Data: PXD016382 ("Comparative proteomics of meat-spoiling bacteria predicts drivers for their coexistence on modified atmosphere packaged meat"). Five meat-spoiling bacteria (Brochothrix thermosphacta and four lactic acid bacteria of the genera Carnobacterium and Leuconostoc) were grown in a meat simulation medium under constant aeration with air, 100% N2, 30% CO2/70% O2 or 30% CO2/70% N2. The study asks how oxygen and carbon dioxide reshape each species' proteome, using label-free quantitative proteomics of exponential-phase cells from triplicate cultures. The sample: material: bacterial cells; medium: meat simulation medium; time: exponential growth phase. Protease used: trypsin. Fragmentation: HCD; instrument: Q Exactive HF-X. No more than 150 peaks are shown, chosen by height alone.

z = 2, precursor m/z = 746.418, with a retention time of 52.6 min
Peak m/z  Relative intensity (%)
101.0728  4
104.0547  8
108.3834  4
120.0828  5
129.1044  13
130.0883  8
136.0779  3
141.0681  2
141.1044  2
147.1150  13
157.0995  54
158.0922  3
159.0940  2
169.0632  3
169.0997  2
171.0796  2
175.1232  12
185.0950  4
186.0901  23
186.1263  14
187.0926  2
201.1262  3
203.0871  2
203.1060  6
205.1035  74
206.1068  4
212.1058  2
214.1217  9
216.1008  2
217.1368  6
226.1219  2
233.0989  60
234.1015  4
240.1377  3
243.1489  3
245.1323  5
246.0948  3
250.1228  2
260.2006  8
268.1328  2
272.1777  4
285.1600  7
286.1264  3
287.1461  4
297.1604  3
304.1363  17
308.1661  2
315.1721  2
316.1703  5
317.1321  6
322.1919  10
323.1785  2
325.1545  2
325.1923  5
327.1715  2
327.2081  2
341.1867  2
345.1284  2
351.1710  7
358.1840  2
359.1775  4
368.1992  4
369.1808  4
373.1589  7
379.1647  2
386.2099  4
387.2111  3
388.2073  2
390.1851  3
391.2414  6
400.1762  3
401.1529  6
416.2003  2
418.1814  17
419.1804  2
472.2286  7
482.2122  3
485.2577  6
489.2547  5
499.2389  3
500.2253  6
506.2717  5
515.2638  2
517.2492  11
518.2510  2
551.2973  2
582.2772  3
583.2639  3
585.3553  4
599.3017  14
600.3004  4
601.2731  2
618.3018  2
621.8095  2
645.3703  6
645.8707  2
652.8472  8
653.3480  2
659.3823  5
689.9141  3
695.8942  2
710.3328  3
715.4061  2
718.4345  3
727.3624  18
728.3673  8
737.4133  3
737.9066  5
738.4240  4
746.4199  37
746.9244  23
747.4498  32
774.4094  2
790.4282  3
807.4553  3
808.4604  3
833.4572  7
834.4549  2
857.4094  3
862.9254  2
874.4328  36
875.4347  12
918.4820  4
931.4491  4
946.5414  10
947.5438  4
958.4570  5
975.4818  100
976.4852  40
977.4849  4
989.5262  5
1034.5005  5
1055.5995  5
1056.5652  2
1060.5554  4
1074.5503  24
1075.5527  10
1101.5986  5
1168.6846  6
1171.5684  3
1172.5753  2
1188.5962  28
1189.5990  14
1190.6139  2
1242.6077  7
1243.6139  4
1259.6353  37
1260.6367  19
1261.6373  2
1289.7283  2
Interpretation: TTTNKLDLVDMLK
Probability: 90%
Modifications: none
Monoisotopic mass: 1490.8014 Da
Observed mass: 1490.821 Da
Marked peaks: 746.4199 -> parent^2, 746.9244 -> parent^2 M+1, 147.1150 -> y1, 129.1044 -> y1-18, 946.5414 -> y8, 130.0883 -> y1-17, 104.0547 -> imm M, 260.2006 -> y2, 833.4572 -> y7, 391.2414 -> y3, 645.3703 -> y11^2, 203.1060 -> b2, 737.9066 -> parent-17^2, 659.3823 -> b6, 506.2717 -> y4, 1101.5986 -> b10, 185.0950 -> b2-18, 947.5438 -> y8 M+1, 737.4133 -> parent-18^2, 718.4345 -> y6, 645.8707 -> y11^2 M+1, 551.2973 -> b10^2, 1289.7283 -> y11, 834.4549 -> y7 M+1, 774.4094 -> b7, 695.8942 -> y12^2
Likely also present: TMANVTFQNYFR (2+), giving 175.1232 -> y1, 233.0989 -> b2, 304.1363 -> b3, 322.1919 -> y2, 418.1814 -> b4, 485.2577 -> y3, 517.2492 -> b5, 599.3017 -> y4, 618.3018 -> b6, 727.3624 -> y5, 874.4328 -> y6, 975.4818 -> y7, 1074.5503 -> y8, 1188.5962 -> y9, 1259.6353 -> y10